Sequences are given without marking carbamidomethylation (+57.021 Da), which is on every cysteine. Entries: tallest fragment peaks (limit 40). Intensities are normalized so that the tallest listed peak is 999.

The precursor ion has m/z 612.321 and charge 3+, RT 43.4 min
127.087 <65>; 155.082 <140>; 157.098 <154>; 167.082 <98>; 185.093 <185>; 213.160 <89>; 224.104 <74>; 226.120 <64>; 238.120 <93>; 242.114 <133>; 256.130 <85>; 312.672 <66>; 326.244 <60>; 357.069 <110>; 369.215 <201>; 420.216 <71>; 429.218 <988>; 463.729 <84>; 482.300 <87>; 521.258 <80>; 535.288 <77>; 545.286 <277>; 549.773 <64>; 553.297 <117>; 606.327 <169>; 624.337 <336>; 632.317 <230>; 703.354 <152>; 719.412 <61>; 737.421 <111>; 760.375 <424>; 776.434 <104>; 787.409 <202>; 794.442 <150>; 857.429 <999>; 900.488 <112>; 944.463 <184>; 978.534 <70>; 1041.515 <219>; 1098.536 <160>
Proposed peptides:
#1 PSAPSLALGPSPGASPSWR (confidence 0.99)
Modified residues: none; Molecular formula: C82H127N23O25; Theoretical neutral mass: 1833.9373 Da; Matched intensity: 89%; Backbone bonds with an ion: 12 of 18; Protein's organism: Homo sapiens; Measured neutral mass: 1833.941 Da; Order not fixed by the main ion series: P1-S2, P4-L6, P16-R19
Explained peaks: 127.087 -> internal GP-CO, 155.082 -> internal GP, 157.098 -> a2+, 167.082 -> b2-H2O+, 185.093 -> b2+, 224.104 -> internal GPS-H2O, 226.120 -> internal PGA, 238.120 -> b3-H2O+, 242.114 -> internal GPS, 256.130 -> b3+, 369.215 -> internal APSL, 420.216 -> y8-H2O++, 429.218 -> y8++, 463.729 -> y9-H2O++, 482.300 -> internal PSLAL, 521.258 -> y10++, 535.288 -> b6-H2O+, 545.286 -> y4+, 549.773 -> y11++, 553.297 -> b6+, 624.337 -> b7+, 632.317 -> y5+, 703.354 -> y6+, 719.412 -> b8-H2O+, 737.421 -> b8+, 760.375 -> y7+, 776.434 -> b9-H2O+, 794.442 -> b9+, 857.429 -> y8+, 944.463 -> y9+, 978.534 -> b11+, 1041.515 -> y10+, 1098.536 -> y11+

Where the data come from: Material from Homo sapiens was analysed. Protease: trypsin. Fragmented by HCD.